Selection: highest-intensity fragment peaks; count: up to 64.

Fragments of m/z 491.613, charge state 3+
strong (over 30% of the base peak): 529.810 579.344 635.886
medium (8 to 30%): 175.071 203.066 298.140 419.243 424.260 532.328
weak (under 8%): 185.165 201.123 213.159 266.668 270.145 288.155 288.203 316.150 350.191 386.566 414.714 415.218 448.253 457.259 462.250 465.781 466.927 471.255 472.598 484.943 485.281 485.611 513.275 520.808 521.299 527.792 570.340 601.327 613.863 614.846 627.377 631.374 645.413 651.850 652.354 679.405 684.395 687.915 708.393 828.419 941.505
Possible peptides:
- DSIVQRELLMLR (99%)
Monoisotopic mass: 1471.8181 Da
Measured neutral mass: 1471.817 Da
Residues whose order the peaks leave open: L11-R12
Interpreted peaks:
a2 175.071
internal-IV-CO 185.165
internal-SI 201.123
b2 203.066
internal-IV 213.159
y4^2+ 266.668
a3 288.155
y2 288.203
b3-H2O 298.140
b3 316.150
b6^2+ 350.191
y9^3+ 386.566
b7^2+ 414.714
b4 415.218
y3 419.243
y10^3+ 424.260
b8-H2O^2+ 462.250
y7^2+ 465.781
b8^2+ 471.255
p-H2O^3+ 485.611
internal-VQRE 513.275
y8-H2O^2+ 520.808
y8-NH3^2+ 521.299
y8^2+ 529.810
y4 532.328
y9-H2O^2+ 570.340
y9^2+ 579.344
y10-NH3^2+ 627.377
y10^2+ 635.886
y5 645.413
y11^2+ 679.405
b7 828.419
b8 941.505

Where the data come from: Sample details: run type: standard. Fragmentation: HCD. The sample consists of synthetic peptides.